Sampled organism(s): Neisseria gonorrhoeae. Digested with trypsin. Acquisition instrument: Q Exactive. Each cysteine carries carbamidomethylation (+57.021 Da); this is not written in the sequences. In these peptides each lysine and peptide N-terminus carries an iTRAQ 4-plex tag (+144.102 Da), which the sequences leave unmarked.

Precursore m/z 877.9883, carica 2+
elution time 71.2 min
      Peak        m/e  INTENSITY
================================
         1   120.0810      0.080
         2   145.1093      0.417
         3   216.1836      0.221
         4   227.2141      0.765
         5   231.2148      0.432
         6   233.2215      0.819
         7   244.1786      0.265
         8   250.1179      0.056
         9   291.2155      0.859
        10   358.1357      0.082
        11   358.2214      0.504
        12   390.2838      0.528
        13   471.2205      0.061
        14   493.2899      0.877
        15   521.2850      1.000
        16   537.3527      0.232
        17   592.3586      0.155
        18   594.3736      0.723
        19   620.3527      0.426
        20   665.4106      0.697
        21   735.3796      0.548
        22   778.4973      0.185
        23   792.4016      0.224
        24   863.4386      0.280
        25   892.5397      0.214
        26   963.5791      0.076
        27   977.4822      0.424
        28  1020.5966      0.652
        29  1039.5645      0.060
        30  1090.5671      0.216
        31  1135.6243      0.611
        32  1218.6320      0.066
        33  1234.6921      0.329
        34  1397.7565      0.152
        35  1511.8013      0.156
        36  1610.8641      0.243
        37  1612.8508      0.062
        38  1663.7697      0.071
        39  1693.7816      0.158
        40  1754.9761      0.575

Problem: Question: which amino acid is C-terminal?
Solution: K = lysine.

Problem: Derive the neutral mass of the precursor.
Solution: It is 1753.962 Da, since (m/z − 1.00728) × 2 gives that value.

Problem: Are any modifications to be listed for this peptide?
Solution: Yes - deamidation on N5.

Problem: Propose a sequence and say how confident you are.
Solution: VNYVN(deam)GANIAGFVK
Confidence in the match: high
Next best: none found

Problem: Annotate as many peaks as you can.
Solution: 120.0810 is imm. F; 145.1093 is whole tag; 216.1836 is a(1); 244.1786 is b(1); 291.2155 is y(1); 358.1357 is internal-N(deam)GAN; 358.2214 is b(2); 390.2838 is y(2); 493.2899 is a(3); 521.2850 is b(3); 537.3527 is y(3); 592.3586 is a(4); 594.3736 is y(4); 620.3527 is b(4); 665.4106 is y(5); 735.3796 is b(5); 778.4973 is y(6); 792.4016 is b(6); 863.4386 is b(7); 892.5397 is y(7); 963.5791 is y(8); 977.4822 is b(8); 1020.5966 is y(9); 1090.5671 is b(9); 1135.6243 is y(10); 1218.6320 is b(11); 1234.6921 is y(11); 1397.7565 is y(12); 1511.8013 is y(13); 1754.9761 is p

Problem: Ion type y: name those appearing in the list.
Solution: y1, y2, y3, y4, y5, y6, y7, y8, y9, y10, y11, y12 and y13.

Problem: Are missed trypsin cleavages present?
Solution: Zero.

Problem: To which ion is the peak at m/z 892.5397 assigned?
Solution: The ion y(7) accounts for m/z 892.5397: the last 7 residues (NIAGFVK), charge 1+.

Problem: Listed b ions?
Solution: b1, b2, b3, b4, b5, b6, b7, b8, b9 and b11.